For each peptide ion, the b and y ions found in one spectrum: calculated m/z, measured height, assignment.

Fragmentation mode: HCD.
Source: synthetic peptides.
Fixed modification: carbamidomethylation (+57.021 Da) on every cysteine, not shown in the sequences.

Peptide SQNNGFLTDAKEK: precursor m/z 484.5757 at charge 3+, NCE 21
BEGIN PEAKS
147.113  4% y1
216.098  25% b2
238.147  2% y4^2
295.661  1% y5^2
330.141  2% b3
346.185  6% y6^2
402.727  5% y7^2
476.261  4% y8^2
501.205  4% b5
504.772  6% y9^2
561.793  9% y10^2
590.314  7% y5
618.815  100% y11^2
648.274  6% b6
653.307  2% b12^2
682.844  3% y12^2
691.362  15% y6
761.358  2% b7
804.446  5% y7
END PEAKS

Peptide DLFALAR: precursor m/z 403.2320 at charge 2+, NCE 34
BEGIN PEAKS
175.119  27% y1
229.118  14% b2
246.156  10% y2
359.240  28% y3
376.187  2% b3
430.277  69% y4
577.346  100% y5
END PEAKS

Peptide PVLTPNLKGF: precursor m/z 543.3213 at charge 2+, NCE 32
BEGIN PEAKS
166.086  89% y1
197.128  100% b2
223.108  6% y2
310.213  28% b3
338.195  6% y6^2
351.203  27% y3
388.719  3% y7^2
411.260  23% b4
464.287  9% y4
578.330  6% y5
622.356  9% b6
675.382  94% y6
735.440  8% b7
776.430  40% y7
889.514  64% y8
988.583  17% y9
END PEAKS

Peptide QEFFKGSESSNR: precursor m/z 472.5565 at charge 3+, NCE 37
BEGIN PEAKS
175.119  22% y1
232.117  2% y4^2
258.108  4% b2
289.162  11% y2
376.194  31% y3
405.177  1% b3
432.712  27% y8^2
463.226  81% y4
506.246  17% y9^2
579.781  2% y10^2
592.269  23% y5
679.301  22% y6
736.322  100% y7
864.417  17% y8
1011.485  3% y9
END PEAKS

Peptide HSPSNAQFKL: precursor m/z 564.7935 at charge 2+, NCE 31
BEGIN PEAKS
132.102  4% y1
225.098  100% b2
260.197  26% y2
297.635  12% b6^2
407.265  22% y3
409.183  3% b4
496.264  2% y9^2
523.226  10% b5
535.324  5% y4
594.263  12% b6
606.361  5% y5
722.322  31% b7
807.436  4% y7
869.390  26% b8
904.489  74% y8
991.521  26% y9
END PEAKS

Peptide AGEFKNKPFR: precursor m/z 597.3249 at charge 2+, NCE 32
BEGIN PEAKS
129.066  21% b2
175.119  32% y1
258.108  62% b3
322.187  3% y2
395.240  15% y6^2
405.177  11% b4
419.240  75% y3
468.774  58% y7^2
533.296  16% y8^2
547.335  37% y4
561.806  35% y9^2
647.315  13% b6
661.378  100% y5
775.410  6% b7
789.473  52% y6
936.541  23% y7
1019.531  6% b9
1122.605  3% y9
END PEAKS

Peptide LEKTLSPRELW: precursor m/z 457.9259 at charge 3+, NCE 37
BEGIN PEAKS
205.097  46% y1
243.134  19% b2
318.181  4% y2
371.229  5% b3
463.277  6% b8^2
472.277  14% b4
527.798  7% b9^2
565.322  3% y9^2
603.325  9% y4
700.378  100% y5
769.445  27% b7
787.410  36% y6
900.494  21% y7
925.547  9% b8
1001.541  37% y8
1054.589  5% b9
END PEAKS

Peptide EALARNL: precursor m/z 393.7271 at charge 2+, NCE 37
BEGIN PEAKS
132.102  12% y1
201.087  6% b2
246.145  6% y2
402.246  18% y3
473.283  100% y4
586.367  35% y5
657.404  6% y6
END PEAKS

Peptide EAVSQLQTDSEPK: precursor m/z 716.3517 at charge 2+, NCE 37
BEGIN PEAKS
147.113  9% y1
201.087  100% b2
244.166  100% y2
300.155  15% b3
373.208  4% y3
460.240  35% y4
515.246  2% b5
523.262  1% y9^2
575.267  16% y5
628.330  2% b6
676.315  42% y6
804.373  32% y7
917.457  42% y8
1045.516  8% y9
1132.548  36% y10
1231.616  4% y11
END PEAKS